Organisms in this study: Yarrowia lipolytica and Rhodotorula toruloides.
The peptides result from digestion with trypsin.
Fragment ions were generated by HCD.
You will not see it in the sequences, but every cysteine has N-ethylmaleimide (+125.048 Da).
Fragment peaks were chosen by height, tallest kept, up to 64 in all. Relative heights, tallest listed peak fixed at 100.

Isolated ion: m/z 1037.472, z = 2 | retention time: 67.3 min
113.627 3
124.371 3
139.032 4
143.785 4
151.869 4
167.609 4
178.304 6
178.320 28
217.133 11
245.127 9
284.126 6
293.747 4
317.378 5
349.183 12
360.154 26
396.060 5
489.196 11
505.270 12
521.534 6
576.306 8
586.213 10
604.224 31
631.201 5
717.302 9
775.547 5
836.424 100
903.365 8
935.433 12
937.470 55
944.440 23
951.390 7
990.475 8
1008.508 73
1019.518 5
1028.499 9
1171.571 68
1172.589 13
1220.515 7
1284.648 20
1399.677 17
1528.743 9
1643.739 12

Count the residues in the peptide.
Number of residues: 19.

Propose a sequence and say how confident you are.
GEPFDEDLYATPYAGVSSR
Certainty: near certain, 99%
Lower-ranked matches: none in contention

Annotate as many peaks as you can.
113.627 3 ?
124.371 3 ?
139.032 4 ?
143.785 4 ?
151.869 4 ?
167.609 4 ?
178.304 6 ?
178.320 28 ?
217.133 11 ?
245.127 9 y(2)-NH3
284.126 6 b(3)
293.747 4 ?
317.378 5 ?
349.183 12 y(3)
360.154 26 internal-PFD
396.060 5 ?
489.196 11 internal-EPFD
505.270 12 y(5)
521.534 6 ?
576.306 8 y(6)
586.213 10 ?
604.224 31 internal-PFDED
631.201 5 ?
717.302 9 internal-PFDEDL
775.547 5 ?
836.424 100 y(8)
903.365 8 b(8)
935.433 12 y(17)-H2O++
937.470 55 y(9)
944.440 23 y(17)++
951.390 7 ?
990.475 8 ?
1008.508 73 y(10)
1019.518 5 ?
1028.499 9 ?
1171.571 68 y(11)
1172.589 13 ?
1220.515 7 b(11)-H2O
1284.648 20 y(12)
1399.677 17 y(13)
1528.743 9 y(14)
1643.739 12 y(15)